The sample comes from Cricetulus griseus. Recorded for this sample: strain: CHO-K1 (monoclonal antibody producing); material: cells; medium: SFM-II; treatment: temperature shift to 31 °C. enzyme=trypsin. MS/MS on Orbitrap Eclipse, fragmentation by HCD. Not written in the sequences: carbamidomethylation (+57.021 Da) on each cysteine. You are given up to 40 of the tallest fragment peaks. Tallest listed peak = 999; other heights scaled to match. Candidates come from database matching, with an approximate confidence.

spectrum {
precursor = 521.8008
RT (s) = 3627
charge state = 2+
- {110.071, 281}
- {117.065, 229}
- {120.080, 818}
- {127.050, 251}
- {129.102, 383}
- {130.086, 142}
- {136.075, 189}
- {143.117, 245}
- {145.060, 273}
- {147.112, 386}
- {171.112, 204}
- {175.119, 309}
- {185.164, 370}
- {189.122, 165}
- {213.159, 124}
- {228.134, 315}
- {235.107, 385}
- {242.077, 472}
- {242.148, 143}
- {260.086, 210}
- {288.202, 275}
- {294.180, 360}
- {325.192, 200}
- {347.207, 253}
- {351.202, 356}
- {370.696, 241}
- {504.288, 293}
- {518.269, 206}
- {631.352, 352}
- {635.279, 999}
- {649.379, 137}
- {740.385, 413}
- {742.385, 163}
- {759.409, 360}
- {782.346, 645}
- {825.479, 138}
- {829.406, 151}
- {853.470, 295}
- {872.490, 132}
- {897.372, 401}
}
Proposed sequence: GLLQLNQTR - almost certain
Modifications: none
Formula: C44H79N15O14
Monoisotopic mass: 1041.5931 Da
Mass error: -5.8 ppm
Intensity explained: 16%
Precursor neutral mass: 1041.587 Da
Order not shown by the fragments: G1-L2, N6-T8
Explained peaks: y1 +R (175.119); y4 +NQT (518.269); y5 +L (631.352); y6 +Q (759.409); y7 +L (872.490); b2 +GL (171.112); y6-NH3 (742.385); a2 (143.117)